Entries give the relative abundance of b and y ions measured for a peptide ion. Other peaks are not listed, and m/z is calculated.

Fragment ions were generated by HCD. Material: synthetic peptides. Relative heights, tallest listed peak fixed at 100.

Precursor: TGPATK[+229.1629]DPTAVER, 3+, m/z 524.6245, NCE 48
pic 159.0764 / 10.00 b2
pic 175.1190 / 60.01 y1
pic 256.1292 / 7.00 b3
pic 304.1616 / 7.00 y2
pic 336.6874 / 2.00 y6++
pic 403.2299 / 8.00 y3
pic 474.2671 / 18.99 y4
pic 572.8298 / 4.00 y8++
pic 575.3148 / 23.00 y5
pic 623.3536 / 6.00 y9++
pic 658.8722 / 6.00 y10++
pic 672.3675 / 100.00 y6
pic 707.3986 / 1.00 y11++
pic 787.3945 / 4.00 y7

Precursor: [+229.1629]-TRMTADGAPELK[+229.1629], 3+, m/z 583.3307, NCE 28
pic 244.1631 / 4.00 b2++
pic 331.2179 / 1.00 b1
pic 358.2312 / 38.99 y4++
pic 360.2072 / 3.00 b4++
pic 376.2757 / 37.01 y1
pic 395.7258 / 2.00 b5++
pic 453.2393 / 100.00 b6++
pic 481.7500 / 23.00 b7++
pic 487.3190 / 1.00 b2
pic 489.3598 / 48.00 y2
pic 515.2925 / 3.00 y8++
pic 517.2686 / 27.00 b8++
pic 565.7949 / 6.00 b9++
pic 618.4024 / 31.01 y3
pic 630.3162 / 17.00 b10++
pic 686.8583 / 5.00 b11++
pic 709.3871 / 1.00 y11++
pic 715.4551 / 56.01 y4
pic 719.4072 / 1.00 b4
pic 786.4922 / 4.00 y5
pic 790.4443 / 1.00 b5
pic 843.5137 / 29.00 y6
pic 905.4712 / 18.01 b6
pic 958.5406 / 2.00 y7
pic 962.4927 / 13.00 b7
pic 1029.5778 / 1.00 y8
pic 1033.5298 / 24.00 b8
pic 1259.6251 / 5.00 b10
pic 1372.7092 / 1.00 b11

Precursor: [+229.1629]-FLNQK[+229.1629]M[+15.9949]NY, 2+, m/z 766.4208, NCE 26
pic 377.2386 / 71.00 b1
pic 490.3227 / 54.98 b2
pic 545.3447 / 81.01 b5++
pic 604.3656 / 34.01 b3
pic 618.8624 / 41.99 b6++
pic 675.8839 / 100.00 b7++
pic 732.4242 / 35.01 b4
pic 800.4174 / 32.01 y4
pic 928.4760 / 23.00 y5
pic 1042.5189 / 62.99 y6
pic 1089.6821 / 14.00 b5
pic 1155.6029 / 62.01 y7

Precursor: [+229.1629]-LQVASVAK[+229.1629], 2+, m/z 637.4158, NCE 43
pic 343.2543 / 68.02 b1
pic 376.2757 / 47.00 y1
pic 447.3128 / 54.98 y2
pic 471.3128 / 100.00 b2
pic 546.3813 / 18.01 y3
pic 570.3813 / 40.99 b3
pic 633.4133 / 36.01 y4
pic 641.4184 / 38.99 b4
pic 704.4504 / 37.99 y5
pic 728.4504 / 36.01 b5
pic 803.5188 / 25.00 y6
pic 827.5188 / 17.00 b6
pic 898.5559 / 11.00 b7
pic 931.5774 / 17.00 y7

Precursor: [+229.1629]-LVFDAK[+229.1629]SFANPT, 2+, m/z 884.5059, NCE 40
pic 217.1183 / 52.00 y2
pic 331.1612 / 2.00 y3
pic 343.2543 / 100.00 b1
pic 442.3227 / 41.99 b2
pic 566.8602 / 10.00 b6++
pic 589.3911 / 9.00 b3
pic 610.3762 / 14.00 b7++
pic 683.9104 / 13.00 b8++
pic 704.4180 / 40.99 b4
pic 719.4290 / 6.00 b9++
pic 775.4551 / 9.00 b5
pic 776.4504 / 12.00 b10++
pic 1064.5938 / 3.00 y8
pic 1132.7130 / 2.00 b6
pic 1219.7451 / 1.00 b7

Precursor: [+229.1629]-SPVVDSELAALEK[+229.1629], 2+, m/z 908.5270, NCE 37
pic 317.2022 / 100.00 b1
pic 376.2757 / 72.02 y1
pic 414.2550 / 4.00 b2
pic 505.3183 / 42.99 y2
pic 513.3234 / 45.00 b3
pic 612.3918 / 24.00 b4
pic 618.4024 / 37.01 y3
pic 689.4395 / 42.99 y4
pic 727.4188 / 54.98 b5
pic 750.4296 / 1.00 y12++
pic 760.4766 / 37.01 y5
pic 814.4508 / 11.00 b6
pic 873.5607 / 21.00 y6
pic 943.4934 / 34.01 b7
pic 1002.6033 / 7.00 y7
pic 1056.5775 / 20.00 b8
pic 1089.6353 / 27.00 y8
pic 1127.6146 / 21.00 b9
pic 1198.6517 / 17.00 b10
pic 1204.6622 / 17.00 y9
pic 1303.7307 / 11.00 y10
pic 1311.7357 / 6.00 b11
pic 1402.7991 / 3.00 y11
pic 1440.7783 / 4.00 b12
pic 1499.8518 / 16.00 y12

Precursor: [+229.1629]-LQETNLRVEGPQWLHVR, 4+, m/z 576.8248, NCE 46
pic 175.1190 / 100.00 y1
pic 206.1268 / 33.01 y3++
pic 262.6688 / 4.00 y4++
pic 274.1874 / 50.98 y2
pic 343.2543 / 60.01 b1
pic 411.2463 / 98.00 y3
pic 468.2641 / 3.00 y7++
pic 471.3128 / 38.99 b2
pic 524.3303 / 66.02 y4
pic 542.8193 / 40.99 b7++
pic 592.3535 / 6.00 b8++
pic 600.3555 / 32.01 b3
pic 656.8748 / 60.01 b9++
pic 685.3855 / 68.99 b10++
pic 701.4031 / 10.00 b4
pic 710.4097 / 36.01 y5
pic 733.9119 / 9.00 b11++
pic 797.9412 / 13.00 b12++
pic 815.4460 / 23.00 b5
pic 838.4683 / 6.00 y6
pic 928.5301 / 7.00 b6

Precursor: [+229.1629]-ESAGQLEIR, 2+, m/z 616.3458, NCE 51
pic 175.1190 / 100.00 y1
pic 288.2030 / 33.01 y2
pic 359.2128 / 36.01 b1
pic 417.2456 / 4.00 y3
pic 446.2448 / 36.01 b2
pic 517.2819 / 36.01 b3
pic 530.3297 / 4.00 y4
pic 574.3034 / 50.00 b4
pic 702.3620 / 49.00 b5
pic 715.4097 / 2.00 y6
pic 786.4468 / 1.00 y7
pic 815.4460 / 3.00 b6
pic 873.4789 / 5.00 y8

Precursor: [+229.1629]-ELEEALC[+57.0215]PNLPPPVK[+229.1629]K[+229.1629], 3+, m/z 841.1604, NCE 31
pic 359.2128 / 2.00 b1
pic 376.2757 / 3.00 y1
pic 465.3311 / 4.00 y4++
pic 472.2969 / 2.00 b2
pic 513.8574 / 9.00 y5++
pic 562.3838 / 100.00 y6++
pic 601.3395 / 3.00 b3
pic 618.9258 / 5.00 y7++
pic 724.4737 / 12.00 y9++
pic 730.3821 / 6.00 b4
pic 733.5336 / 2.00 y2
pic 801.4192 / 18.01 b5
pic 804.4890 / 3.00 y10++
pic 914.5032 / 32.01 b6
pic 929.6548 / 10.00 y4
pic 1026.7075 / 31.01 y5
pic 1074.5339 / 47.00 b7
pic 1123.7604 / 64.01 y6
pic 1236.8444 / 2.00 y7
pic 1285.6295 / 15.00 b9
pic 1350.8873 / 1.00 y8
pic 1398.7136 / 20.00 b10
pic 1447.9401 / 4.00 y9

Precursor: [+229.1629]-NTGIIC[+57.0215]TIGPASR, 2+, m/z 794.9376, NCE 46
pic 175.1190 / 79.98 y1
pic 262.1510 / 11.00 y2
pic 344.2131 / 58.01 b1
pic 430.2408 / 30.00 y4
pic 445.2608 / 25.00 b2
pic 487.2623 / 18.99 y5
pic 502.2823 / 100.00 b3
pic 600.3464 / 12.00 y6
pic 615.3663 / 87.99 b4
pic 701.3940 / 8.00 y7
pic 728.4504 / 34.01 b5
pic 888.4811 / 17.00 b6
pic 974.5088 / 8.00 y9
pic 989.5287 / 9.00 b7
pic 1144.6143 / 7.00 y11

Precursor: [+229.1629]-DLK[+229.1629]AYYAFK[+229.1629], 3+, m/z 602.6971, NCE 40
pic 345.1971 / 79.00 b1
pic 376.2757 / 100.00 y1
pic 408.2732 / 43.99 b3++
pic 443.7917 / 52.00 b4++
pic 458.2812 / 28.00 b2
pic 523.3442 / 72.02 y2
pic 525.3234 / 91.02 b5++
pic 594.3813 / 75.00 y3
pic 606.8551 / 54.00 b6++
pic 642.3737 / 41.99 b7++
pic 674.9051 / 17.00 y7++
pic 715.9078 / 7.00 b8++
pic 731.4471 / 49.00 y8++
pic 757.4446 / 68.99 y4
pic 815.5391 / 13.00 b3
pic 886.5762 / 15.00 b4
pic 920.5079 / 38.99 y5
pic 991.5450 / 41.99 y6
pic 1049.6395 / 26.00 b5
pic 1212.7029 / 13.00 b6
pic 1283.7400 / 11.00 b7

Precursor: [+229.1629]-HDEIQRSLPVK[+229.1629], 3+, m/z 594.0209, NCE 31
pic 286.7021 / 25.00 y3++
pic 367.2291 / 18.18 b1
pic 376.2757 / 43.19 y1
pic 426.7243 / 9.09 b5++
pic 464.8107 / 6.82 y6++
pic 475.3441 / 6.82 y2
pic 482.2561 / 63.62 b2
pic 504.7748 / 36.35 b6++
pic 528.8400 / 6.82 y7++
pic 548.2908 / 15.91 b7++
pic 572.3969 / 81.84 y3
pic 585.3820 / 43.19 y8++
pic 604.8329 / 31.81 b8++
pic 611.2986 / 25.00 b3
pic 649.9033 / 100.00 y9++
pic 685.4810 / 11.36 y4
pic 702.8935 / 15.91 b10++
pic 707.4168 / 47.73 y10++
pic 724.3827 / 18.18 b4
pic 772.5130 / 20.46 y5
pic 852.4413 / 11.36 b5

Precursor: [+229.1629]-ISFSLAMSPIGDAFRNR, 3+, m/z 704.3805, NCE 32
pic 175.1190 / 18.99 y1
pic 289.1619 / 5.00 y2
pic 332.1879 / 100.00 y5++
pic 343.2543 / 18.01 b1
pic 389.7014 / 5.00 y6++
pic 418.2121 / 4.00 y7++
pic 430.2863 / 7.00 b2
pic 523.2805 / 30.00 y9++
pic 566.7965 / 17.00 y10++
pic 577.3547 / 6.00 b3
pic 632.3168 / 4.00 y11++
pic 663.3685 / 9.00 y5
pic 664.3867 / 20.00 b4
pic 667.8353 / 5.00 y12++
pic 767.8934 / 6.00 y14++
pic 777.4708 / 23.00 b5
pic 835.4169 / 5.00 y7
pic 841.4276 / 6.00 y15++
pic 848.5079 / 34.01 b6
pic 884.9436 / 18.01 y16++
pic 969.0112 / 8.00 b16++
pic 979.5484 / 22.00 b7
pic 1045.5537 / 7.00 y9
pic 1066.5804 / 17.00 b8
pic 1448.7656 / 10.00 b12

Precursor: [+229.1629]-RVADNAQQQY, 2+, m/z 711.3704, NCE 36
pic 182.0812 / 21.00 y1
pic 310.1397 / 8.00 y2
pic 386.2713 / 12.00 b1
pic 393.2270 / 22.00 b5++
pic 428.7455 / 18.01 b6++
pic 485.3397 / 4.00 b2
pic 492.7748 / 87.01 b7++
pic 556.3768 / 11.00 b3
pic 556.8041 / 100.00 b8++
pic 620.8334 / 46.00 b9++
pic 671.4038 / 83.01 b4
pic 785.4467 / 30.00 b5
pic 856.4838 / 49.00 b6
pic 984.5424 / 91.99 b7
pic 1112.6010 / 35.01 b8